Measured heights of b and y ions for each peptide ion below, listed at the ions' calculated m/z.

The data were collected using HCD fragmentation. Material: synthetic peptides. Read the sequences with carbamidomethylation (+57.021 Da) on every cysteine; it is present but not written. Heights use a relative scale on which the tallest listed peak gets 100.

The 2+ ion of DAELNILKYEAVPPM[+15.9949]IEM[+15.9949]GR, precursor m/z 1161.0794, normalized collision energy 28
316.114 → 4 [b3]
429.198 → 4 [b4]
543.241 → 11 [b5]
656.325 → 25 [b6]
769.409 → 11 [b7]
962.443 → 100 [y8]
1003.526 → 4 [y17^2]
1060.567 → 11 [b9]
1061.512 → 11 [y9]
1103.566 → 7 [y19^2]
1132.549 → 11 [y10]
1189.610 → 7 [b10]
1260.647 → 7 [b11]
1261.592 → 11 [y11]
1359.715 → 36 [b12]
1424.655 → 11 [y12]

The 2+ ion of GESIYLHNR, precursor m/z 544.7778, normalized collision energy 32
175.119 → 9 [y1]
187.071 → 25 [b2]
270.156 → 2 [y4^2]
274.103 → 27 [b3]
289.162 → 12 [y2]
351.688 → 17 [y5^2]
387.187 → 4 [b4]
408.230 → 6 [y6^2]
426.221 → 34 [y3]
451.746 → 15 [y7^2]
539.305 → 48 [y4]
702.368 → 100 [y5]
815.452 → 17 [y6]
902.484 → 27 [y7]

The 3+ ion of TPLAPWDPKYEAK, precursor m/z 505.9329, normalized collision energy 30
147.113 → 9 [y1]
199.108 → 10 [b2]
218.150 → 20 [y2]
312.192 → 10 [b3]
347.193 → 1 [y3]
368.205 → 100 [y6^2]
383.229 → 15 [b4]
510.256 → 14 [y4]
518.759 → 3 [y8^2]
567.285 → 65 [y9^2]
602.803 → 23 [y10^2]
638.351 → 10 [y5]
659.346 → 6 [y11^2]
666.361 → 1 [b6]
707.872 → 3 [y12^2]
735.404 → 20 [y6]
781.388 → 12 [b7]
850.430 → 9 [y7]
1036.510 → 5 [y8]
1133.563 → 7 [y9]